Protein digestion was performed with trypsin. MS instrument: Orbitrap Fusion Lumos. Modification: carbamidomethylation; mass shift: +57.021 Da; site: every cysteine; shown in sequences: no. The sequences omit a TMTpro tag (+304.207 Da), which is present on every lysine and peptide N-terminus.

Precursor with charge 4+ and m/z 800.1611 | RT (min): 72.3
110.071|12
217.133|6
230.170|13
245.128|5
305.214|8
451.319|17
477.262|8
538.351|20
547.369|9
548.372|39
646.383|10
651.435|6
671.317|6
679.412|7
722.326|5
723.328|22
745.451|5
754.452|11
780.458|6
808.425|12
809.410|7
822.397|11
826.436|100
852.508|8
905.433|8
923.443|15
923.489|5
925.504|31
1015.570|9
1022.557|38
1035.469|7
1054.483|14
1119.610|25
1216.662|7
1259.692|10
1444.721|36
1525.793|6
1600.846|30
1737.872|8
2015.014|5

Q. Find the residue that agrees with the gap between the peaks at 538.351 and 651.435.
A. Gap of 113.084 observed, consistent with residue mass 113.084 for leucine or isoleucine (L/I).

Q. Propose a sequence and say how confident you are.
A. RSYDVPPPPM[+15.9949]EPDHPFYSNISK (0.99)

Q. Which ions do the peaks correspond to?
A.
110.071 imm. H
217.133 int. PF-CO
245.128 int. PF
305.214 cleaved tag
451.319 y1
538.351 y2
651.435 y3
808.425 b4-H2O
809.410 b4-NH3
826.436 b4
852.508 y5
925.504 b5
1015.570 y6
1022.557 b6
1119.610 b7
1216.662 b8
1259.692 y8
1525.793 b11-CH4SO
1737.872 y12
2015.014 y15-CH4SO

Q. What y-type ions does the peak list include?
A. y1, y2, y3, y5, y6, y8 and y12.

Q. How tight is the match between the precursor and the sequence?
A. Calc. m/z 800.1610, error +0.1 ppm.